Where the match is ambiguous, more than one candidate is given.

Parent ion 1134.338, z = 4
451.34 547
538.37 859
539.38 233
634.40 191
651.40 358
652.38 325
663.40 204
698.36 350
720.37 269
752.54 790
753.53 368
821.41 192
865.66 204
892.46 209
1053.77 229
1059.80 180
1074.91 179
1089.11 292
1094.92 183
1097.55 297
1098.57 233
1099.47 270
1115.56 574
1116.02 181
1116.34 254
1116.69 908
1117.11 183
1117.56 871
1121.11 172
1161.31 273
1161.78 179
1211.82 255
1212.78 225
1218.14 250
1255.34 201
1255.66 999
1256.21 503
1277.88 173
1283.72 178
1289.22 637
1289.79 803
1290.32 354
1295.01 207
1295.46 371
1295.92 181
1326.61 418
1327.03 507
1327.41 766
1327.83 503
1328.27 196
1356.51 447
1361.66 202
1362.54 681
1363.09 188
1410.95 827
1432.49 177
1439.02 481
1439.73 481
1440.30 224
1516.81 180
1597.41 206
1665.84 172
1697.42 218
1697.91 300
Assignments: 451.34 [y1 +K[+304.2054]] | 538.37 [y2 +S] | 651.40 [y3 +L] | 752.54 [y4 +T] | 865.66 [y5 +L] | 1053.77 [y7 +ST] | 1665.84 [y25++] | 1597.41 [b24++] | 1697.42 [b26++ +SL] | 634.40 [y3-NH3] | 539.38 [y2 isotope] | 753.53 [y4 isotope]
Sequence: [+304.2054]-VDNALQSGNSQ[+0.9840]ESVTEQDSK[+304.2054]DSTYSLSSTLTLSK[+304.2054] via the M+1 peak, probability 40%; [+304.2054]-VDNALQSGNSQESVTEQ[+0.9840]DSK[+304.2054]DSTYSLSSTLTLSK[+304.2054] via the M+1 peak, probability 40%; something unlisted, probability 20%
Observed mass: 4533.323 Da (M+1 peak)

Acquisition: The sample under study is from Mus musculus. Protein digestion was performed with trypsin. The mass spectrometer used was Orbitrap Fusion, with CID as the fragmentation method. Fragment m/z values are accurate only to about 0.5.